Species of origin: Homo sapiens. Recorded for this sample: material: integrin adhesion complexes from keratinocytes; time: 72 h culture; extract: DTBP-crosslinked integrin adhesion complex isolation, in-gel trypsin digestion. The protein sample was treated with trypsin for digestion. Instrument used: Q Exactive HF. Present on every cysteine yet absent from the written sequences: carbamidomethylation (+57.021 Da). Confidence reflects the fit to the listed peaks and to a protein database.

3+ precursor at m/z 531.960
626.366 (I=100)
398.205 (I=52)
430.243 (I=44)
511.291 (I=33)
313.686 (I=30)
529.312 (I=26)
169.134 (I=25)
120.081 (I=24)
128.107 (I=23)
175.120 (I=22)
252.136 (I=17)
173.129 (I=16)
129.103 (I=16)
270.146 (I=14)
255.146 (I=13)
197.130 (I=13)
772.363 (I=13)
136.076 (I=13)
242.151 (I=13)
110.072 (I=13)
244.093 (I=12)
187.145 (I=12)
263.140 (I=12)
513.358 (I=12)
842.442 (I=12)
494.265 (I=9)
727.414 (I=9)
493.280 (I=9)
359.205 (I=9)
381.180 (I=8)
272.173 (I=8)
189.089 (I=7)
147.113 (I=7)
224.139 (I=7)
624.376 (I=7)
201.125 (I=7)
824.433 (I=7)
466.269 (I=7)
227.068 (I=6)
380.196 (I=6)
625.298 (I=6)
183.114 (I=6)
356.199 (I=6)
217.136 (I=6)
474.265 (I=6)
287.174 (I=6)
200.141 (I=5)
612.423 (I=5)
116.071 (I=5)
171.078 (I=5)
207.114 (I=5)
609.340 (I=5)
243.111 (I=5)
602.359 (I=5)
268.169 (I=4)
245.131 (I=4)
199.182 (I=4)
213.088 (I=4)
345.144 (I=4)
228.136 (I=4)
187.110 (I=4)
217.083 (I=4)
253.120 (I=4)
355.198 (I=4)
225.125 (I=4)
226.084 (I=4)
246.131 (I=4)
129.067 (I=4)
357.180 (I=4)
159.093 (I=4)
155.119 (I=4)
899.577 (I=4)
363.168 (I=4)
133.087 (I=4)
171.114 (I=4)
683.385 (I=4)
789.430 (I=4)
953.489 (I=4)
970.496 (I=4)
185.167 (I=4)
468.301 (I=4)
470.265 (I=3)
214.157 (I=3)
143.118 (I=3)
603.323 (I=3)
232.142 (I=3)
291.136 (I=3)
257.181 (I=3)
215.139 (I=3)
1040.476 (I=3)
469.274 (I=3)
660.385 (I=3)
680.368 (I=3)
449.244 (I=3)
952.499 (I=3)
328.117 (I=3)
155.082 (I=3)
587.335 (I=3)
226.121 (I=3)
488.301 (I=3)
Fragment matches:
- 175.120: y1
- 272.173: y2
- 359.205: y3
- 430.243: y4
- 529.312: y5
- 626.366: y6
- 313.686: y6(2+)
- 727.414: y7
- 842.442: y8
- 970.496: y9
- 270.146: b2
- 398.205: b3
- 511.291: b4
- 624.376: b5
- 255.146: y2-NH3
- 207.114: y4-NH3(2+)
- 609.340: y6-NH3
- 824.433: y8-H2O
- 252.136: b2-H2O
- 253.120: b2-NH3
- 380.196: b3-H2O
- 381.180: b3-NH3
- 493.280: b4-H2O
- 494.265: b4-NH3
- 128.107: a1
- 242.151: a2
- 143.118: internal-VA-CO
- 169.134: internal-PV-CO
- 171.114: internal-VA
- 189.089: internal-DT-CO
- 197.130: internal-PV
- 217.083: internal-DT
- 243.111: internal-NQ
- 244.093: internal-QD
- 268.169: internal-PVA
- 345.144: internal-QDT
- 355.198: internal-PVAS
- 357.180: internal-LQD
- 470.265: internal-LLQD
Likeliest peptide: [Acetyl]-INQLLQDTPVASPR [0.80]